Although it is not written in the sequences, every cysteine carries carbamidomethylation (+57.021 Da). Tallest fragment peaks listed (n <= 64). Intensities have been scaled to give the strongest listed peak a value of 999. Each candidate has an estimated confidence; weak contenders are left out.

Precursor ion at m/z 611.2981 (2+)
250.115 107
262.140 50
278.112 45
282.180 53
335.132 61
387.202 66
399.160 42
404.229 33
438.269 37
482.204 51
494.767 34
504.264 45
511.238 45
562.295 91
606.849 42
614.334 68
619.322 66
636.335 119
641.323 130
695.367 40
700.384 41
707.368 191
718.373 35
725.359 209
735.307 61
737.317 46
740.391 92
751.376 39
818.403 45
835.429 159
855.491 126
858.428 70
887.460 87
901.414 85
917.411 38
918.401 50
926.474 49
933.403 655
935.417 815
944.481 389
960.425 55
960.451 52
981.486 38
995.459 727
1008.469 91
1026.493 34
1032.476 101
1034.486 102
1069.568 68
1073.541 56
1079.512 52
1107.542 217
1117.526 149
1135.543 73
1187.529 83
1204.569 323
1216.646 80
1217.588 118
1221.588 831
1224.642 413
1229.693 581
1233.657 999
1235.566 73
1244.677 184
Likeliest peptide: NYGFVHIEDK
Certainty: probable, 90%
Modifications: none; Molecular formula: C56H80N14O17; Bonds covered: 7 of 9; Residues the ladder does not order: I7-E8, D9-K10
Fragment annotation: a2 = 250.12, y2 = 262.14, b2 = 278.11, b3 = 335.13, b4 = 482.20, y4 = 504.26, y5 = 641.32, y6 = 740.39, y7 = 887.46, y8-H2O = 926.47, y8 = 944.48, b8 = 960.45, y9 = 1107.54, parent = 1221.59

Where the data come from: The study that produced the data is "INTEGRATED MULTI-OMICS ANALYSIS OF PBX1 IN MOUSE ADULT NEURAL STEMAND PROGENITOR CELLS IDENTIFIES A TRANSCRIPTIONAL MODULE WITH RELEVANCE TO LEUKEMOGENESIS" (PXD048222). Sample from Mus musculus. Proteolysis: trypsin. Instrument used: timsTOF Pro 2. Peaks come from MaxQuant's processed lists, in which most multiply charged fragments are given as 1+.